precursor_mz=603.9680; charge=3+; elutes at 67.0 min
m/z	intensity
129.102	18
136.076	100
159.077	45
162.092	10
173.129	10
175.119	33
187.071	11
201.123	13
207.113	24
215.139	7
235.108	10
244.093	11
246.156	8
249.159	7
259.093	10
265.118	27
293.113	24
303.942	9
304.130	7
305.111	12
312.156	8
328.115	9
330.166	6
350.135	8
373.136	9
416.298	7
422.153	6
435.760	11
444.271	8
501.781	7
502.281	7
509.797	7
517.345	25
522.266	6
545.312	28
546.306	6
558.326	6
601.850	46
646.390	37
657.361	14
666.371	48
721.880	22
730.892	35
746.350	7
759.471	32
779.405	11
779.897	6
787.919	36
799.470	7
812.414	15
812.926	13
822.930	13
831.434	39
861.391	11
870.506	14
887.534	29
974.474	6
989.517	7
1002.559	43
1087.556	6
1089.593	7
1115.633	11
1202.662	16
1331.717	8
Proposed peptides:
#1 N[Deamidated]AYEESLDQLETLKR [very likely, 95%]
Chemical formula: C77H124N20O30 | Precursor error: +1.6 ppm | Matched intensity: 72% | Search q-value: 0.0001 | Observed mass: 1808.882 Da | Residues whose order the peaks leave open: N1-A2, L13-K14
What each peak is: imm. Y (136.076) | y11++ (666.371) | y10++ (601.850) | a2 (159.077) | y8 (1002.559) | y5 (646.390) | y12++ (730.892) | y1 (175.119) | y6 (759.471) | y7 (887.534) | int YE-CO (265.118) | y4 (517.345) | int AY-CO (207.113) | int YE (293.113) | y12-H2O++ (721.880) | y10 (1202.662) | y13++ (812.414) | y11-H2O++ (657.361) | y7-NH3 (870.506) | int SL (201.123) | b2 (187.071) | y9 (1115.633) | y7-NH3++ (435.760) | int DQ (244.093) | int AY (235.108) | int EE (259.093) | int SL-CO (173.129) | y7++ (444.271) | int ESL-H2O (312.156) | y11 (1331.717) | b3 (350.135) | int TL (215.139) | y8++ iso1 (502.281) | y8++ (501.781) | y3 (416.298) | int ESL (330.166) | y9++ (558.326) | int YEE (422.153)

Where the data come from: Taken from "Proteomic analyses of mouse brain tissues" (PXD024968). The sample was obtained from Mus musculus. The protein sample was treated with trypsin for digestion. MS2 spectra: HCD, acquired on Q Exactive HF.